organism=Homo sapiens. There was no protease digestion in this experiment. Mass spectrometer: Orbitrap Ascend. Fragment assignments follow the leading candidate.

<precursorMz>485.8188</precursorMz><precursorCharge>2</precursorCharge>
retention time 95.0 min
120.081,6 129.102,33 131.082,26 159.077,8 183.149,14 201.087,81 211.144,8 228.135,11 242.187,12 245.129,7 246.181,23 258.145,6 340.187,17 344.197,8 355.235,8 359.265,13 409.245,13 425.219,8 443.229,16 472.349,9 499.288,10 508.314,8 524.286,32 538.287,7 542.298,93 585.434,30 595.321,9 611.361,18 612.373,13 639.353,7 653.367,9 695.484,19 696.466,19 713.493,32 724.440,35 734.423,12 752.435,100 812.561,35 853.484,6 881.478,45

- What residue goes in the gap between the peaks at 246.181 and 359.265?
  Delta = 113.084; match: leucine or isoleucine (L/I) (residue mass 113.084).

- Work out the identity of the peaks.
  131.082 is a2 | 159.077 is b2 | 246.181 is y2 | 258.145 is b3 | 355.235 is int. QLI | 359.265 is y3 | 472.349 is y4 | 499.288 is b5 | 585.434 is y5 | 612.373 is b6 | 696.466 is y6-NH3 | 713.493 is y6 | 812.561 is y7

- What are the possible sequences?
  SAVQLILKV (prob. 0.85) / GTVQILIKV (prob. 0.10)

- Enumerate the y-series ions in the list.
  y2, y3, y4, y5, y6 and y7.